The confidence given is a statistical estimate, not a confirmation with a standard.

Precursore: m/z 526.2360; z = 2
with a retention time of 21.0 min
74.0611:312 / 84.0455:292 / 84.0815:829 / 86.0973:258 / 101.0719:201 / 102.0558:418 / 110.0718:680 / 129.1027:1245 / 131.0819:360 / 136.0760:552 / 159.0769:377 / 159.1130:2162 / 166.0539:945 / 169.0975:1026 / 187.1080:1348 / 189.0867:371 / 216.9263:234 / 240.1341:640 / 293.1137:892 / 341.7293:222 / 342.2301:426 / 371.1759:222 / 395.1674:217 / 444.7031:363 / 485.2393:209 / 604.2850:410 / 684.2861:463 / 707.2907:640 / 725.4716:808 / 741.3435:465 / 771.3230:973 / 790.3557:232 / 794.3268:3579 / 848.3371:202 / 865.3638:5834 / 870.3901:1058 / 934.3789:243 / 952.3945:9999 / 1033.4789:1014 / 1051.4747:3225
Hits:
1. VSASCRHEY, probability 99%
Elemental formula: C43H66N14O15S
Theoretical neutral mass: 1050.4553 Da
Mass error: +2.1 ppm
Backbone bonds with an ion: 7 of 8
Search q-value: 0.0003
Source protein: NAD-dependent protein deacetylase sirtuin-2 (SIRT2, Q8IXJ6)
Residues: 196-204
Order taken from the database: C5-R6
Marked peaks:
y5 707.2907
y6 794.3268
y7 865.3638
y8 952.3945
b2 187.1080
b6 604.2850
b7 741.3435
b7++ 371.1759
b8 870.3901
y2-H2O 293.1137
y7-NH3 848.3371
y8-H2O 934.3789
b2-H2O 169.0975
b3-H2O 240.1341
a2 159.1130
internal SA-CO 131.0819
internal SA 159.0769
immonium E-H2O 84.0455
immonium E 102.0558
immonium H 110.0718
immonium Y 136.0760

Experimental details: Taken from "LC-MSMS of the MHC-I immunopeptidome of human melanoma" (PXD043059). The analysed material came from Homo sapiens. Conditions of this sample: extract: MHC class I immunoprecipitated peptides. Keep in mind that nobody digested this sample with a protease before measuring it. These spectra were measured on orbitrap.